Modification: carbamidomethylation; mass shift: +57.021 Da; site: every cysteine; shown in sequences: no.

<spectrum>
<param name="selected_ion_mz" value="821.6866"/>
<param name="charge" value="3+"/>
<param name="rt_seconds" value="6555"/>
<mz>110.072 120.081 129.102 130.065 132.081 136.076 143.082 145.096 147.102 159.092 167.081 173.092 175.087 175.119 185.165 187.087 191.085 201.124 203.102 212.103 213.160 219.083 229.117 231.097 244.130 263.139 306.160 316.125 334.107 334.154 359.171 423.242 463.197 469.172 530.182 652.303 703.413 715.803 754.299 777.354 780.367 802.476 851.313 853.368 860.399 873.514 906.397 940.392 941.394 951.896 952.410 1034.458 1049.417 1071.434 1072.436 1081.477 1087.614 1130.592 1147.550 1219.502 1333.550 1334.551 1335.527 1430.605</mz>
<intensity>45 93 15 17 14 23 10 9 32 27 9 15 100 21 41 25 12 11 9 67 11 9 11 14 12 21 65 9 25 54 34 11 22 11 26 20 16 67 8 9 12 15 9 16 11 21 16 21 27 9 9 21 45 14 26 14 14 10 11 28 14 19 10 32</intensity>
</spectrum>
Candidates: {"FWEVVSDEHGIDPTGTYHGDSD": 0.85, "another sequence or form": 0.15}
Mass error: +3.3 ppm | Matched intensity: 29% | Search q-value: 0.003 | Source protein: Tubulin beta-1/beta-2 chain (TUBB1, P04690) | Location: 20-41 | Organism: Chlamydomonas reinhardtii | Peptide ends: one end was not made by the enzyme | Residues whose order the peaks leave open: F1-W2, V4-H9, G10-D12, P13-T14, G15-Y17, H18-D22
Marked peaks: y5 530.182, y8 851.313, y10 1049.417, y13 1334.551, b2 334.154, b3 463.197, a2 306.160, immonium H 110.072, immonium F 120.081, immonium Y 136.076, immonium W 159.092

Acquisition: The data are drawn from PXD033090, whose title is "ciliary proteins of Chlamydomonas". Source species: Chlamydomonas reinhardtii. Recorded for this sample: strain: 21gr (CC-1690, mt+); genotype: wild type; material: cilia. Protease used: trypsin. The spectra come from Q Exactive HF, and fragmentation was by HCD.